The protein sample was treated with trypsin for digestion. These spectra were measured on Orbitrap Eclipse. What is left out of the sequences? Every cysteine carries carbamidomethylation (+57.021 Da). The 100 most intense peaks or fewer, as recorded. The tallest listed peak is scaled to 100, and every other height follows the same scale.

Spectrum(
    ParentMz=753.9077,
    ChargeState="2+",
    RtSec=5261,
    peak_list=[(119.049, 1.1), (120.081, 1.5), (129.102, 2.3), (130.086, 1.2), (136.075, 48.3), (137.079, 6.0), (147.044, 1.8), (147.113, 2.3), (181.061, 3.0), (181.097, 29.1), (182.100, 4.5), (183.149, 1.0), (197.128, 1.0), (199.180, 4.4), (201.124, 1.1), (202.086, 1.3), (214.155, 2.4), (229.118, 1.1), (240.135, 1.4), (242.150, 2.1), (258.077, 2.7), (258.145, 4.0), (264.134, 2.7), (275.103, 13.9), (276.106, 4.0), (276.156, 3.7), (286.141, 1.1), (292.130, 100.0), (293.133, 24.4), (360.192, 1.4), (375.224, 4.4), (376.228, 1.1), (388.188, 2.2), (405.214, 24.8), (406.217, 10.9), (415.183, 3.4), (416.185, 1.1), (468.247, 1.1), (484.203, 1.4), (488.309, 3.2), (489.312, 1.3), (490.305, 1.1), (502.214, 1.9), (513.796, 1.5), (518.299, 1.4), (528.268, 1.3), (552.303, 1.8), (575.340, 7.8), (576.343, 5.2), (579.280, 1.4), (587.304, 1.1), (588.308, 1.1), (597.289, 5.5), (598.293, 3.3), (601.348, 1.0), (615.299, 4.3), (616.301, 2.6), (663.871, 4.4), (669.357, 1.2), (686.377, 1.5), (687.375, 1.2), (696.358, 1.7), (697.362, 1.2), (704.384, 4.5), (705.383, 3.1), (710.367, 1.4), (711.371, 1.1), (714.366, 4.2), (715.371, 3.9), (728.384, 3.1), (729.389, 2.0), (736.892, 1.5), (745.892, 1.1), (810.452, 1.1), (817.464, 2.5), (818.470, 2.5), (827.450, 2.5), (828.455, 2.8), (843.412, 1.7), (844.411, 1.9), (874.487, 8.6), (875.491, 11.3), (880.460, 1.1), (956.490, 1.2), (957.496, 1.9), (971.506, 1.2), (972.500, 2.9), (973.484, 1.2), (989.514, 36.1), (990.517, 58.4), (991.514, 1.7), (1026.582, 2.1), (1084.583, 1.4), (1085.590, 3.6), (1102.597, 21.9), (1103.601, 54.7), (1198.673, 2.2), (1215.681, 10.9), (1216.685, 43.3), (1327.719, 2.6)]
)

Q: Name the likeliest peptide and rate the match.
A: YQIIN[+0.9840]GLESLVEK
Confidence: near certain
Could also be: none

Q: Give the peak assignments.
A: 292.130 -> b2; 136.075 -> Imm-Y; 989.514 -> y9; 405.214 -> b3; 293.133 -> b2 isotope; 1102.597 -> y10; 275.103 -> b2-NH3; 1215.681 -> y11; 406.217 -> b3 isotope; 874.487 -> y8; 575.340 -> y5; 137.079 -> Imm-Y isotope; 576.343 -> y5 isotope; 704.384 -> y6; 375.224 -> y3; 258.145 -> y2-H2O; 276.106 -> b2-NH3 isotope; 276.156 -> y2; 415.183 -> int N[+0.9840]GLE; 488.309 -> y4; 705.383 -> y6 isotope; 972.500 -> y9-NH3; 264.134 -> a2; 818.470 -> y7 isotope; 817.464 -> y7; 214.155 -> int QI-CO; 129.102 -> y1-H2O; 147.113 -> y1; 388.188 -> b3-NH3; 242.150 -> int QI; 686.377 -> y6-H2O; 518.299 -> b4; 1084.583 -> y10-H2O; 489.312 -> y4 isotope; 130.086 -> y1-NH3; 687.375 -> y6-H2O isotope; 971.506 -> y9-H2O; 286.141 -> int IN[+0.9840]G; 490.305 -> a4; 376.228 -> y3 isotope; 229.118 -> int IN[+0.9840]; 416.185 -> int N[+0.9840]GLE isotope; 201.124 -> int SL

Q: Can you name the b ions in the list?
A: b2, b3 and b4.

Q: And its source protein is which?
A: Retention in endoplasmic reticulum protein 1 (KIW84_057145, A0A9D5ANF8, Pisum sativum), residues 341 to 353.

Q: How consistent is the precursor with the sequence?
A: The theoretical m/z is 753.9061, which gives an error of +2.1 ppm.

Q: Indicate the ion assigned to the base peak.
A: The peak at m/z 292.130 is b2: the first 2 residues (YQ), charge 1+.